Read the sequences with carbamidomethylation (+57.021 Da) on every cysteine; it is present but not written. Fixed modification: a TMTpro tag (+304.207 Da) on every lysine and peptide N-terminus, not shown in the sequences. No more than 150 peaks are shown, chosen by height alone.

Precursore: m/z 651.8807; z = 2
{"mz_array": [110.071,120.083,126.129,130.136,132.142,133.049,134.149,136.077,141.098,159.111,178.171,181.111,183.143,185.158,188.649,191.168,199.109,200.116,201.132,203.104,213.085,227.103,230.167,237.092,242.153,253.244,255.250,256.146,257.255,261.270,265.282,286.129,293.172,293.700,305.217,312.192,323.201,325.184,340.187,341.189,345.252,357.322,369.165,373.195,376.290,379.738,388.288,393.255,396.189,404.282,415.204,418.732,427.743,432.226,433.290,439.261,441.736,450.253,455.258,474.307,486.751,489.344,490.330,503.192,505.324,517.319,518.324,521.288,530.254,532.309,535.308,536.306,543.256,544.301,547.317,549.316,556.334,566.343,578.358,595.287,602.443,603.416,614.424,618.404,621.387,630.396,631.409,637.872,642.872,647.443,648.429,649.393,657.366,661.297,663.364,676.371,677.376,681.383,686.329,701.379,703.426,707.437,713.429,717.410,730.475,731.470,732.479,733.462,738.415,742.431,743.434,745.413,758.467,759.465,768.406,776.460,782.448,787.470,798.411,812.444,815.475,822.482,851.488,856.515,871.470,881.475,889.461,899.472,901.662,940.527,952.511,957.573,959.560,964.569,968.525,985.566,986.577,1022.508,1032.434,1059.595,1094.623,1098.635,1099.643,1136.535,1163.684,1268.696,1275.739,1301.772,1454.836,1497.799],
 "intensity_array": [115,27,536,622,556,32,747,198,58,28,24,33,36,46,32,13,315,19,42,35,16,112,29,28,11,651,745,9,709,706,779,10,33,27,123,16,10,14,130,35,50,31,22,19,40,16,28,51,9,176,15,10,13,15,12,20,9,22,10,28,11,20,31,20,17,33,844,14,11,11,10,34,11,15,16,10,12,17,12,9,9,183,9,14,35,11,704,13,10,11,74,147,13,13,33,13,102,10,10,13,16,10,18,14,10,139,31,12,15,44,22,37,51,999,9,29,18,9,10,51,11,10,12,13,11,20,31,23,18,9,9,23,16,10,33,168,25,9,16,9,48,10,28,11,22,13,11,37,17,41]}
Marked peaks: 126.129: reporter | 130.136: reporter | 132.142: reporter | 134.149: reporter | 340.187: PEL internal | 341.189: PEL internal iso1 | 376.290: a1+ | 404.282: b1+ | 490.330: a2+ | 518.324: b2+ | 544.301: y5+ | 603.416: a3+ | 631.409: b3+ | 642.872: parent-H2O++ | 731.470: a4+ | 732.479: a4+ iso1 | 742.431: b4-NH3+ | 743.434: b4-NH3+ iso1 | 759.465: b4+ | 768.406: y7-NH3+ | 856.515: b5+ | 881.475: y8-H2O+ | 899.472: y8+ | 968.525: b6-NH3+ | 985.566: b6+ | 986.577: b6+ iso1 | 1098.635: b7+
Interpretation: VNIQPELVS [high]
Modified residues: only the fixed ones; Chemical formula: C52[13C]7H100N12[15N]2O18; Monoisotopic mass: 1301.7516 Da; Share of listed intensity explained: 47%; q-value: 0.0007; Neutral mass: 1301.747 Da; Order not fixed by the main ion series: V8-S9

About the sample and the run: Species of origin: Cricetulus griseus. Sample conditions: run type: fraction series; strain: CHO-K1 GS; material: cells; extract: tryptic peptides, high pH reversed-phase fraction; fraction: fraction 2. The peptides come from proteins digested with trypsin. Instrument used: timsTOF Pro.